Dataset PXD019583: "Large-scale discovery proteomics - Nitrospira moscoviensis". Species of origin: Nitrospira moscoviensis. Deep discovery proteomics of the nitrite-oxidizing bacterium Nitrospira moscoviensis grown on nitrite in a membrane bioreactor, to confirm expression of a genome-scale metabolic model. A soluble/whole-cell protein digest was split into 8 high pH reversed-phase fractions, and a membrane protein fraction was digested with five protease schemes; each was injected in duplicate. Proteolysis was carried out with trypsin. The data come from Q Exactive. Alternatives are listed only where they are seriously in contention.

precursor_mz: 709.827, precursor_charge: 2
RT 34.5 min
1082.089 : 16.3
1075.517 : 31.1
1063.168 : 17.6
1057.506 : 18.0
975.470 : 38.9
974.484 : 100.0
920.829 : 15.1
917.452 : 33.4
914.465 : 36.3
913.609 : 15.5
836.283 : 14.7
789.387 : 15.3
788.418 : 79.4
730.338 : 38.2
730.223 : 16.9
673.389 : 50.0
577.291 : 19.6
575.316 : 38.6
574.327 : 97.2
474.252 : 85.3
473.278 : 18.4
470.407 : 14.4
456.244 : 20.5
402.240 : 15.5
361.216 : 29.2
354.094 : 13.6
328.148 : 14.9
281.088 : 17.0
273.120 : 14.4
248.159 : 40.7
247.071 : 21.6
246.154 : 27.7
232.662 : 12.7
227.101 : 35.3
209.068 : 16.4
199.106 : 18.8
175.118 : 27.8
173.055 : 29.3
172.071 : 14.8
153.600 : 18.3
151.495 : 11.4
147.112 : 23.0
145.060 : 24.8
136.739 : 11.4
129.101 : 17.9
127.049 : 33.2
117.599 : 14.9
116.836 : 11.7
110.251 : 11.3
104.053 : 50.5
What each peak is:
ion	m/z
y1 +R	175.118
y3 +NL	402.240
y4 +A	473.278
y5 +T	574.327
y6 +V	673.389
y7 +D	788.418
y8 +E	917.452
y9 +G	974.484
y10 +T	1075.517
b2 +GD	173.055
y4-17	456.244
y10-18	1057.506
a2	145.060
Ranked matches:
* GDGNTGEDVTANLR, probability 0.99
Intensity explained: 39%
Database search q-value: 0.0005
Protein: DNA ligase (ligA, A0A0K2GCN1)
Protein positions: 171-184
Organism: Nitrospira moscoviensis
Order not fixed by the main ion series: G1-D2, G3-N4, N12-L13